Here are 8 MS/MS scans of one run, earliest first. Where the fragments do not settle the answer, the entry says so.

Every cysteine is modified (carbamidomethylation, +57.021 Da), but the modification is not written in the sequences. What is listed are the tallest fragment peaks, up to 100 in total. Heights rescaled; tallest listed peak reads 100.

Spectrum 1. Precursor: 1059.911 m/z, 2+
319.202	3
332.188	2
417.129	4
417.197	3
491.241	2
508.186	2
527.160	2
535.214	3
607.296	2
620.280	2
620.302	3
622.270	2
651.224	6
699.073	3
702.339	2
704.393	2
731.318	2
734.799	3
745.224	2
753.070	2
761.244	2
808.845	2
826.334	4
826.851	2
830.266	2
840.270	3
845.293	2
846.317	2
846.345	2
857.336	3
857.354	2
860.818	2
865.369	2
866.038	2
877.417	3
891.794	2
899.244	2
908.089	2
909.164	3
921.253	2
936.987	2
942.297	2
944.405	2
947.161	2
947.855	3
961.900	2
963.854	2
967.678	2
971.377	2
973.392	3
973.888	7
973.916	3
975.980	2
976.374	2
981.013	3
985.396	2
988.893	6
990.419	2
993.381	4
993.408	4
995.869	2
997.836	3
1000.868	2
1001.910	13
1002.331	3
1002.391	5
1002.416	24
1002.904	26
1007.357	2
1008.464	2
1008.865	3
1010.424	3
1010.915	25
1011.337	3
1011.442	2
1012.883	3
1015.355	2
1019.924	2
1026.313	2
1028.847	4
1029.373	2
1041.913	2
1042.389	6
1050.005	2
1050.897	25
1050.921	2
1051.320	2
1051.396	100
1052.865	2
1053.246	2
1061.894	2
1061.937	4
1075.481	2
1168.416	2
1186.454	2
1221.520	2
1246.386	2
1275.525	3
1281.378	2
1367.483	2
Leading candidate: QYDEDGHTS[+79.9663]EEKEGDATK [0.60] or QYDEDGHT[+79.9663]SEEKEGDATK [0.35]
Too few site-determining ions to place the modification firmly.
Species: Homo sapiens
Matched peaks under the best match: y3 +ATK (319.20), y5 +GD (491.24), y6 +E (620.28), y8 +EK (877.42), y13^2 (734.80), y17^2 (995.87), b5 (651.22), b7 +GH (845.29), y4-NH3 (417.20), y10-H3PO4 (1075.48), y16-H3PO4^2 (865.37), b9-H3PO4 (1015.36), b9-H3PO4^2 (508.19), b15-H2O^2 (891.79), prec-H3PO4^2 (1010.92), prec-H2O^2 (1050.90), prec-NH3^2 (1051.40)

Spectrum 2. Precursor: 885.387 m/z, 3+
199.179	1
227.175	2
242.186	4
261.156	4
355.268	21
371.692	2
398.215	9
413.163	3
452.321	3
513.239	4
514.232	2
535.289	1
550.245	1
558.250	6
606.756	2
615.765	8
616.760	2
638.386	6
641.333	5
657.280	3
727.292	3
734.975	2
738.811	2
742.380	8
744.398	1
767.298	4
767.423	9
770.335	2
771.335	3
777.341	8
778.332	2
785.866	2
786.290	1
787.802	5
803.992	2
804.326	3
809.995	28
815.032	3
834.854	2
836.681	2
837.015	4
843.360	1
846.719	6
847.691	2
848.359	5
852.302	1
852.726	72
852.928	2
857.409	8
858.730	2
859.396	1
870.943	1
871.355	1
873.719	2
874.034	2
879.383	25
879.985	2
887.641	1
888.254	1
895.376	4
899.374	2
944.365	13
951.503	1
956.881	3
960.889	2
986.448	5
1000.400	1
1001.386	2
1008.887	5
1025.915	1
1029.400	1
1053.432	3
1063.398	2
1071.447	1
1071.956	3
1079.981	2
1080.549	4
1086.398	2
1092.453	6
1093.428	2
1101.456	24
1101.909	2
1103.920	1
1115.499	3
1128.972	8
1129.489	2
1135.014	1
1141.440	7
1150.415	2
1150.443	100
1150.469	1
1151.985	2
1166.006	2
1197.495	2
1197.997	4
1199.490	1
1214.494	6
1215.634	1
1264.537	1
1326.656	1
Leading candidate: LLKPGEEPSEYT[+79.9663]DEEDTKDHNK [0.99]
Explained intensity: 81%
Species: Homo sapiens
Stretches of unproven order: G5-E6, P8-S9, Y11-T12, N21-K22
Matched peaks: y2 +NK (261.16), y3 +H (398.22), y4 +D (513.24), y5 +K (641.33), y6 +T (742.38), y6^2 (371.69), y7 +D (857.41), y8 +E (986.45), y9 +E (1115.50), y9^2 (558.25), y10^2 +D (615.77), y12^2 +YT[+79.9663] (787.80), y15^2 +PSE (944.37), y16^2 +E (1008.89), y18^2 +GE (1101.91), y19^2 +P (1150.44), y19^3 (767.30), y20^2 +K (1214.49), y20^3 (810.00), y21^3 +L (847.69), b2 +LL (227.18), b3 +K (355.27), b4 +P (452.32), b6 +GE (638.39), b7 +E (767.42), b9 +PS (951.50), b10 +E (1080.55), b13^2 +YT[+79.9663]D (770.34), b14^2 +E (834.85), b15^2 +E (899.37), b16^2 +D (956.88), b18^2 +TK (1071.45), b19^2 +D (1128.97), b20^2 +H (1197.50), y10-H2O^2 (606.76), y11-H3PO4^2 (657.28), y12-H3PO4^2 (738.81), y15-H3PO4^2 (895.38), y19-H3PO4^2 (1101.46), y19-H2O^2 (1141.44), b12-H3PO4 (1326.66), b14-H3PO4^2 (785.87), b19-H3PO4^2 (1079.98), a2 (199.18), prec-H3PO4^3 (852.73), prec-H2O^3 (879.38), internal LK (242.19), internal PGEE (413.16), b18^2 isotope (1071.96), b20^2 isotope (1198.00)

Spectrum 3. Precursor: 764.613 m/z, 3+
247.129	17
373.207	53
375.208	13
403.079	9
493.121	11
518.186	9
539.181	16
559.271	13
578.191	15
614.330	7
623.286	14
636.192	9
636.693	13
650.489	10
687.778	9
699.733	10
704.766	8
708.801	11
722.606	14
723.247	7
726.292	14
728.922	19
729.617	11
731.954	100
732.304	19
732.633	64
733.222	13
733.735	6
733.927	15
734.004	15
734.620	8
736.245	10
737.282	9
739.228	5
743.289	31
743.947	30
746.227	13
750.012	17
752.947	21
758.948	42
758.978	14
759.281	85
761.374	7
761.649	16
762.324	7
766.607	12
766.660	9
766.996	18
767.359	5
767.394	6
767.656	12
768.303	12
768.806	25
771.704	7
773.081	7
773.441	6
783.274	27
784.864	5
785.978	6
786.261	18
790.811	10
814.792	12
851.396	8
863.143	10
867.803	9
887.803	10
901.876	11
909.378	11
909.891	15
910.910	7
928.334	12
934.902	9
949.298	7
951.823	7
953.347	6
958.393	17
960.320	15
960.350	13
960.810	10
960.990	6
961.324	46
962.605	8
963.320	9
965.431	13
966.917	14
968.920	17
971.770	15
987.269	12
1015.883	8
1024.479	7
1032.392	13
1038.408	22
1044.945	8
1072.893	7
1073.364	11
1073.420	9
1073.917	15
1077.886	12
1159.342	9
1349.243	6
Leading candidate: M[+15.9949]DDDSY[+79.9663]SHHSGLEYADPEK [0.30] or M[+15.9949]DDDS[+79.9663]YSHHSGLEYADPEK [0.25] or M[+15.9949]DDDSYS[+79.9663]HHSGLEYADPEK [0.20] or M[+15.9949]DDDSYSHHS[+79.9663]GLEYADPEK [0.05]
Too few site-determining ions to place the modification firmly.
Matched peaks under the best match: y3 +PEK (373.21), y5 +AD (559.27), y11^2 (623.29), y18^2 (1072.89), b4 (493.12), b10^2 (636.19), b16^2 (960.32), b18^2 +PE (1073.36), prec-H3PO4^3 (731.95), prec-NH3^3 (758.95), b10^2 isotope (636.69), prec-NH3^3 isotope (759.28)

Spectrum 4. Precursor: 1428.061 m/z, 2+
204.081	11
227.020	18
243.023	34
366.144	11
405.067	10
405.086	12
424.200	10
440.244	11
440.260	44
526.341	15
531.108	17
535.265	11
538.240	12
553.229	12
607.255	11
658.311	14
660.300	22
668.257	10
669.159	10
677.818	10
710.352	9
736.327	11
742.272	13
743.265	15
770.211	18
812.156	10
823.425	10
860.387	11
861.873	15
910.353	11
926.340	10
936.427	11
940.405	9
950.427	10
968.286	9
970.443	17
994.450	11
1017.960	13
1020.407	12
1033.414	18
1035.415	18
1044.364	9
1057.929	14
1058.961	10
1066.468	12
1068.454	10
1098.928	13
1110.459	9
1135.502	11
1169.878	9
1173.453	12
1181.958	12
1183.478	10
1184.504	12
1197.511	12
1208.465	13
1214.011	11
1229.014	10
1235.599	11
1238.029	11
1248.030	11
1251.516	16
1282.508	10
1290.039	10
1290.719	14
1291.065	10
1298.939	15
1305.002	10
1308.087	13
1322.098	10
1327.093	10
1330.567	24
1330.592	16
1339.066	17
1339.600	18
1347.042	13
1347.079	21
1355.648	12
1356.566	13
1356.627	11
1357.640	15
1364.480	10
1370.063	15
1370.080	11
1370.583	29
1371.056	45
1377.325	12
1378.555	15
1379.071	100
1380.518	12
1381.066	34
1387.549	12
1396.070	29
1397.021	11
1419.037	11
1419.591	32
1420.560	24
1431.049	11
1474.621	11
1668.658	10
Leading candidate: S[+79.9663]RTLS[+79.9663]QSSESGTLSSGPPGHTM[+15.9949]EVSC [0.20] or S[+79.9663]RTLSQSS[+79.9663]ESGTLSSGPPGHTM[+15.9949]EVSC [0.15] or S[+79.9663]RTLSQSSESGT[+79.9663]LSSGPPGHTM[+15.9949]EVSC [0.15] or S[+79.9663]RTLSQSSES[+79.9663]GTLSSGPPGHTM[+15.9949]EVSC [0.15]
Too few site-determining ions to place the modification firmly.
Matched peaks under the best match: y6 (742.27), y9 +PGH (1033.41), y14 (1474.62), b4 (538.24), b15 (1668.66), b25^2 (1339.07), y10-CH4SO (1066.47), y22-H3PO4^2 (1110.46), b4-H3PO4 (440.26), b5-H3PO4 (607.26), b12-NH3 (1364.48), b21-H3PO4^2 (1058.96), b25-H3PO4^2 (1290.04), prec-H3PO4^2 (1379.07), prec-CH4SO^2 (1396.07), prec-H2O^2 (1419.04)

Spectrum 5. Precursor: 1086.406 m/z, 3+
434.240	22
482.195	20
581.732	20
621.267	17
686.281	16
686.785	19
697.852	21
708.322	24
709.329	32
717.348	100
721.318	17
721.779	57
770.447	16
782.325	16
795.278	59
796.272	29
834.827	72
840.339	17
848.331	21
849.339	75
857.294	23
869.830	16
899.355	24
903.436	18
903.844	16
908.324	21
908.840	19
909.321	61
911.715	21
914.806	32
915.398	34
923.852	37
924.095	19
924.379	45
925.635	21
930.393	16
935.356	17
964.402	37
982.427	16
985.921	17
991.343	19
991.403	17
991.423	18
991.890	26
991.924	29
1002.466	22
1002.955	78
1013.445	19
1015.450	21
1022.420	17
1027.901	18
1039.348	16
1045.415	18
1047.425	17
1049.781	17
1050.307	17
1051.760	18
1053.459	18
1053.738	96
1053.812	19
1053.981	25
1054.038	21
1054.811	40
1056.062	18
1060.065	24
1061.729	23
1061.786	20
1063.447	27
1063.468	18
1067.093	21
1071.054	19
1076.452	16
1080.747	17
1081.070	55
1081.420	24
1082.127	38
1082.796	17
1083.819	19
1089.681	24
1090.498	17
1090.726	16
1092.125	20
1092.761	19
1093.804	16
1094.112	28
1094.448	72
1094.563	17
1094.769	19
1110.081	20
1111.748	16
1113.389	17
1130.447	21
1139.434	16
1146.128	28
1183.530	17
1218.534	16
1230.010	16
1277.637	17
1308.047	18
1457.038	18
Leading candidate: CPAPGDTQHS[+79.9663]EEAEPEPS[+79.9663]QEAESGSWER [0.25] or CPAPGDTQHS[+79.9663]EEAEPEPSQEAES[+79.9663]GSWER [0.20] or CPAPGDT[+79.9663]QHSEEAEPEPS[+79.9663]QEAESGSWER [0.05] or CPAPGDT[+79.9663]QHSEEAEPEPSQEAES[+79.9663]GSWER [0.05]
Too few site-determining ions to place the modification firmly.
Matched peaks under the best match: y6 (721.32), y12^2 (721.78), y14^2 +PE (834.83), y15^2 +E (899.36), b14^2 (795.28), b16^2 +PE (908.32), b11-H3PO4^2 (581.73), prec-H3PO4^3 (1053.74)

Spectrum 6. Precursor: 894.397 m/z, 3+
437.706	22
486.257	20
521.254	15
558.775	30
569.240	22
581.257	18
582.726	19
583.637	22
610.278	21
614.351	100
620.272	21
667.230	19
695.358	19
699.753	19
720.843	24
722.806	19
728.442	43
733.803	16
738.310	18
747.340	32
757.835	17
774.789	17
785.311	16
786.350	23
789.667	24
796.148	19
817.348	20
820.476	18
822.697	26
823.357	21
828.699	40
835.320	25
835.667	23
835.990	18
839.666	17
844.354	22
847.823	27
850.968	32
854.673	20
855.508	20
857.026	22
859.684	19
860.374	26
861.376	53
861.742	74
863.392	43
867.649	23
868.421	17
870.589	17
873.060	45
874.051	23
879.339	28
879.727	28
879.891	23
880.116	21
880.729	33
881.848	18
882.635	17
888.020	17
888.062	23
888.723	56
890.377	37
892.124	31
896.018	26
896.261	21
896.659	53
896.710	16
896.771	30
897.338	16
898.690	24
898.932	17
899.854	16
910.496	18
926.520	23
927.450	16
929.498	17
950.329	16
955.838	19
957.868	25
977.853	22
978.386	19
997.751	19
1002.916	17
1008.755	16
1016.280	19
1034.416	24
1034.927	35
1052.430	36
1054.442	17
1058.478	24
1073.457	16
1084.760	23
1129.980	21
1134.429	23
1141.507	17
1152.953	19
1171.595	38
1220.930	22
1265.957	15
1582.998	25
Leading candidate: T[+79.9663]PEEM[+15.9949]KHSQSM[+15.9949]IEDAQLPLEQK [0.60]
Matched peaks: y5 (614.35), y7 +QL (855.51), y8 +A (926.52), b9^2 (582.73), b11^2 +SM[+15.9949] (699.75), b17^2 (1034.42), prec-H3PO4^3 (861.74), prec-CH4SO^3 (873.06), prec-NH3^3 (888.72)

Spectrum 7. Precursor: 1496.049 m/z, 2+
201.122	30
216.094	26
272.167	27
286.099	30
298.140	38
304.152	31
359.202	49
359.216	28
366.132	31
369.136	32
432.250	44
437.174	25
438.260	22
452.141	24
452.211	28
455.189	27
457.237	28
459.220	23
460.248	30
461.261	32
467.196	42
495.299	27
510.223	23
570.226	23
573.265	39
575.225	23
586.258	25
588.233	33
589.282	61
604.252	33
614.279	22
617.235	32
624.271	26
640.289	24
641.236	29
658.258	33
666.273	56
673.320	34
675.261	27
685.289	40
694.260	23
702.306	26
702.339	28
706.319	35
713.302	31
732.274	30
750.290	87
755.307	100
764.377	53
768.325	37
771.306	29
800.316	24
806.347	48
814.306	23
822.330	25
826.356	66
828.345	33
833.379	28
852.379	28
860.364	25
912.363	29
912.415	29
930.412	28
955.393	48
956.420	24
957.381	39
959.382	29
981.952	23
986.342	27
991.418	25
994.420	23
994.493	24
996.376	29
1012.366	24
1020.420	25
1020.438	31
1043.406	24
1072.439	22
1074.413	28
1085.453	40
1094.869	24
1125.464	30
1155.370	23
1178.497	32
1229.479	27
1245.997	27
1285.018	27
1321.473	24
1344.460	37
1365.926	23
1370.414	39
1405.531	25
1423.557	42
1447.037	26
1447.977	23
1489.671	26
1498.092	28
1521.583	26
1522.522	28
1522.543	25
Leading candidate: SISQSSTDSYSSAASYTDS[+79.9663]S[+79.9663]DDETSPR [0.10] or SISQSSTDSYSSAAS[+79.9663]YTDSS[+79.9663]DDETSPR [0.10] or SISQSSTDSYSSAASYT[+79.9663]DSS[+79.9663]DDETSPR [0.05]
Too few site-determining ions to place the modification firmly.
Matched peaks under the best match: y2 +PR (272.17), y3 +S (359.20), y4 +T (460.25), y5 +E (589.28), y8 +S[+79.9663]DD (986.34), b2 +SI (201.12), b8 (806.35), b11-H2O (1125.46), prec-H3PO4^2 (1447.04)

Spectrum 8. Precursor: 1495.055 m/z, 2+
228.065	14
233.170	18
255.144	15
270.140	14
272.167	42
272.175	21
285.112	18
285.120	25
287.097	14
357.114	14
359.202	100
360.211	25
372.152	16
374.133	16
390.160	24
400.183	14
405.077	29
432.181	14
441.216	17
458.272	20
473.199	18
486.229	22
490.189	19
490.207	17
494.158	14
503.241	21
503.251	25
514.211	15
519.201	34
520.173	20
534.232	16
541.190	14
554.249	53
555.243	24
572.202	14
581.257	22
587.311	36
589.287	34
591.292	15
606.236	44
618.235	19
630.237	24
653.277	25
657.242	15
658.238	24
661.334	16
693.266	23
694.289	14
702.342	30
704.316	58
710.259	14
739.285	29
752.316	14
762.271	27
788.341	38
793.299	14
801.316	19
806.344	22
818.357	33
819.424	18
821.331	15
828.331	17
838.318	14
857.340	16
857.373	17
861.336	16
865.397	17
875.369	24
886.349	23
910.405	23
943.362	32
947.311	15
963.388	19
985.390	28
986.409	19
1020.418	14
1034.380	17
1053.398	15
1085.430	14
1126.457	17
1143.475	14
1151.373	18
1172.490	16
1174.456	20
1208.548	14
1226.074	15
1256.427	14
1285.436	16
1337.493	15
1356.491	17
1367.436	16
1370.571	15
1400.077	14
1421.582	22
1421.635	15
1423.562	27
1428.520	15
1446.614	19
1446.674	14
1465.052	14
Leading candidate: SISQSSTDSYSSAASYTDS[+79.9663]S[+79.9663]DDEVSPR [0.55]
Matched peaks: y2 +PR (272.18), y3 +S (359.20), y4 +V (458.27), y5 +E (587.31), y6 +D (702.34), y9 +S[+79.9663]S[+79.9663]D (1151.37), y11 +TD (1367.44), b5 (503.24), b8 +STD (806.34), b11 +SYS (1143.48), y2-NH3 (255.14), y9-H3PO4 (1053.40), b3-H2O (270.14), b8-H2O (788.34), b9-H2O (875.37), b11-NH3 (1126.46)

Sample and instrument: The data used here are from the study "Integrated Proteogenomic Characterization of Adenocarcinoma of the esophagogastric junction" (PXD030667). This one is from Homo sapiens. Tissue ground in liquid nitrogen, Triton X-100 lysis, TCA precipitation, trypsin digestion; IMAC phosphopeptide enrichment for phosphoproteome; nanoElute nanoLC on 25 cm C18 column, timsTOF Pro in PASEF mode. The digest was prepared with trypsin.